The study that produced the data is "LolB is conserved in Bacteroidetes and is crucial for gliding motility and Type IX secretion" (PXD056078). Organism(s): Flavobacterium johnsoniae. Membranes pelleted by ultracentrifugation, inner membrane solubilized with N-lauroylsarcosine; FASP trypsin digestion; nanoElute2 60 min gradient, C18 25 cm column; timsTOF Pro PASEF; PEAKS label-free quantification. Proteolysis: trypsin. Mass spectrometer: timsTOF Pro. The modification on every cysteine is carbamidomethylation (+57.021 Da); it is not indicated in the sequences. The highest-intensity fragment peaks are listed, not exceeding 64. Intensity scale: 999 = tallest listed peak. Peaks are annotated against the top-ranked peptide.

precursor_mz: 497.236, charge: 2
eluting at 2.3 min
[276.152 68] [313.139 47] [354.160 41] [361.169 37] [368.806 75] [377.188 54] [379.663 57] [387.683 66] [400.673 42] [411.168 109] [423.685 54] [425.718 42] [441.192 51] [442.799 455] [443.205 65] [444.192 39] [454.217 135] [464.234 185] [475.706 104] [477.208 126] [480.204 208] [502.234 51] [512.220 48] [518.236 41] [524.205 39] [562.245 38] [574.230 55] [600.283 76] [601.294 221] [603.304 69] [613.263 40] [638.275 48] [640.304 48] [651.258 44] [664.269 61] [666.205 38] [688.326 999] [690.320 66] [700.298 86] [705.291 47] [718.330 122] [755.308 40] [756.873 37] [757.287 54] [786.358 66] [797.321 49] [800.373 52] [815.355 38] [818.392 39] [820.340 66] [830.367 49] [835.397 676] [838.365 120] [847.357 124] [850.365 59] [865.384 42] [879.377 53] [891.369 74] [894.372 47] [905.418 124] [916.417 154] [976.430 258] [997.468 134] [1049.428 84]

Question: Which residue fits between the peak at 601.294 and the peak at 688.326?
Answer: Delta = 87.032; match: serine (S) (residue mass 87.032).

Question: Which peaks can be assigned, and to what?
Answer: 276.152: y(2) +EK, 464.234: y(4) +ST, 601.294: y(5) +H, 688.326: y(6) +S, 835.397: y(7) +F, 847.357: b(8), 512.220: b(5)-H2O, 700.298: b(7)-H2O, 443.205: int AFSH

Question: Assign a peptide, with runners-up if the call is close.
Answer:
* SAFSHSTEK (prob. 99%)

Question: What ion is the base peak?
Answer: The ion y(6) accounts for m/z 688.326: the last 6 residues (SHSTEK), charge 1+.

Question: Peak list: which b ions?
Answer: b8.